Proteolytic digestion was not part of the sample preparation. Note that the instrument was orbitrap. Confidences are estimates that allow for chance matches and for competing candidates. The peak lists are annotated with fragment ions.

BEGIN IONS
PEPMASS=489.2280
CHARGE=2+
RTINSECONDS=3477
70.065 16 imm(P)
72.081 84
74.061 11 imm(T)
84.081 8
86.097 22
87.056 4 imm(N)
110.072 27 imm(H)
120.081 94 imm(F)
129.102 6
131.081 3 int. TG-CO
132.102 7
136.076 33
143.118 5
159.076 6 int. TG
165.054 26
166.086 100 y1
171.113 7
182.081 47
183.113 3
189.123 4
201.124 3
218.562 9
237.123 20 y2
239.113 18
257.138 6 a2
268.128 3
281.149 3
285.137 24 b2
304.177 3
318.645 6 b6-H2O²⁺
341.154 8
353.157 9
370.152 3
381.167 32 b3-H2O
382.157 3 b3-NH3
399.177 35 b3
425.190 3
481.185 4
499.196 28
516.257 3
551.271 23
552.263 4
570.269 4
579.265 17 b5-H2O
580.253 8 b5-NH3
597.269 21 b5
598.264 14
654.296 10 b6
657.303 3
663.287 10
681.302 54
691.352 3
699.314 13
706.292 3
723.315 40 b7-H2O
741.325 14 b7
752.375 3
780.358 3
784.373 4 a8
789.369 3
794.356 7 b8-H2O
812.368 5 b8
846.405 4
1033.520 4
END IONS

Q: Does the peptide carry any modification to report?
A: No.

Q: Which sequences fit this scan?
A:
  HFNPTGSAF, high, 99%

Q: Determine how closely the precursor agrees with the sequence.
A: Taking 489.2274 as the calculated m/z, the error equals +1.2 ppm.

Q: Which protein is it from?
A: Protein FAM117A (FAM117A, Q9C073), residues 373 to 381.